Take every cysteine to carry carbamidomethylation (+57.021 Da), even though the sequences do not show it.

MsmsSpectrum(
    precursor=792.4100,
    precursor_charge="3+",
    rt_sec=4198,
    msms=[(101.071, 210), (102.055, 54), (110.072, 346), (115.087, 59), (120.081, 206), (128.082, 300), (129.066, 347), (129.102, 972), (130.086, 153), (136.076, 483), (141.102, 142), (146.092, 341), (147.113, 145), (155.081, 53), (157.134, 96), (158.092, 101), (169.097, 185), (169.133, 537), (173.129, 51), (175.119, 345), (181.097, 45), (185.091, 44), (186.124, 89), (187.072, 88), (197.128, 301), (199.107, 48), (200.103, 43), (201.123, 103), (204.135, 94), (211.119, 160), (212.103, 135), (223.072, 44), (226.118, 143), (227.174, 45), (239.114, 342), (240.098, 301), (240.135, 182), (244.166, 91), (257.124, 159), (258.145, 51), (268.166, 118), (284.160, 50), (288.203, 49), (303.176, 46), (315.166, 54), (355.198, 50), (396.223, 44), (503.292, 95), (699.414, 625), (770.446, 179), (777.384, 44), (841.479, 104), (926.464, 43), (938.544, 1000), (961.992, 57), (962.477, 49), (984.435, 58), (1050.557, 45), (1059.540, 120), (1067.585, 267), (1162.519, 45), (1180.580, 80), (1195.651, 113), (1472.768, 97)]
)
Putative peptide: QQPVAQSYGGYKEPAAPVSIQR with an M+1 precursor (moderate); QQPVAQ[Deamidated]SYGGYKEPAAPVSIQR (very low)
Protein match: LIM and SH3 domain protein 1 (LASP1, Q14847); Location: 176-197; Species: Homo sapiens
Ions assigned, assuming the first:
y1+ 175.119
y2+ 303.176
y4+ 503.292
y6+ 699.414
y7+ 770.446
y8+ 841.479
y9+ 938.544
y10+ 1067.585
y14+ 1472.768
y20++ 1059.540
b2+ 257.124
y1-NH3+ 158.092
y10-NH3+ 1050.557
b2-H2O+ 239.114
b2-NH3+ 240.098
b11-NH3+ 1162.519
a1+ 101.071
PA-CO internal 141.102
PA internal 169.097
PV-CO internal 169.133
SI-CO internal 173.129
PV internal 197.128
AQ internal 200.103
SI internal 201.123
QP internal 226.118
PAA internal 240.135
KE internal 258.145
PVA internal 268.166
PVS internal 284.160
KEP internal 355.198
QPVA internal 396.223
imm E 102.055
imm Y 136.076

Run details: The sample was taken from Homo sapiens. MS2 fragmentation method: HCD.